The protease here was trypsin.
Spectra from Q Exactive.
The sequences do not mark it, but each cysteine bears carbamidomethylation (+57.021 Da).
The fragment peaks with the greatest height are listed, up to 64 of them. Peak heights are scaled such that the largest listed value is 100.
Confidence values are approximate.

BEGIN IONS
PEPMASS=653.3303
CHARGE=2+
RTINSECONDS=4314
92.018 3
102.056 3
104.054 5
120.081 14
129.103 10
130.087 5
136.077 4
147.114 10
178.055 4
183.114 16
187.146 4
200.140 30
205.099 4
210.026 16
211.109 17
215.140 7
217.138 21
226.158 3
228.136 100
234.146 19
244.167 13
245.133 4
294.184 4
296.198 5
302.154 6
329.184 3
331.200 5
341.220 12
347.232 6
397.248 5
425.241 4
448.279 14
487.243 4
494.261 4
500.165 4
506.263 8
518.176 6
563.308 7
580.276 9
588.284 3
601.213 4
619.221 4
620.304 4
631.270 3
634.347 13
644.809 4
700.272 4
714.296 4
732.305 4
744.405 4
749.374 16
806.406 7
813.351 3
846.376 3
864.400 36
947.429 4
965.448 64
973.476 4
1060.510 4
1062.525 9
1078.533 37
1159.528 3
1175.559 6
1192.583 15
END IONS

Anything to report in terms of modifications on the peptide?
No, there is none to report.

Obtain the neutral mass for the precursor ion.
A neutral mass of 1304.646 Da follows from (m/z − 1.00728) × 2.

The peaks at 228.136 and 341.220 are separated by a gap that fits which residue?
The step is 113.084; leucine or isoleucine (L/I) has residue mass 113.084 and matches it.

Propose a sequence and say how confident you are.
INLTDDADTISK
ID confidence: near certain, 99%
Close rivals: n/a

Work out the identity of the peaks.
147.114  y1
234.146  y2
347.232  y3
448.279  y4
563.308  y5
634.347  y6
749.374  y7
864.400  y8
965.448  y9
1078.533  y10
1192.583  y11
228.136  b2
341.220  b3
129.103  y1-H2O
130.087  y1-NH3
947.429  y9-H2O
1175.559  y11-NH3
588.284  y11-NH3++
211.109  b2-NH3
425.241  b4-NH3
200.140  a2
187.146  int. LT-CO
215.140  int. LT
329.184  int. NLT

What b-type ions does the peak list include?
b2 and b3.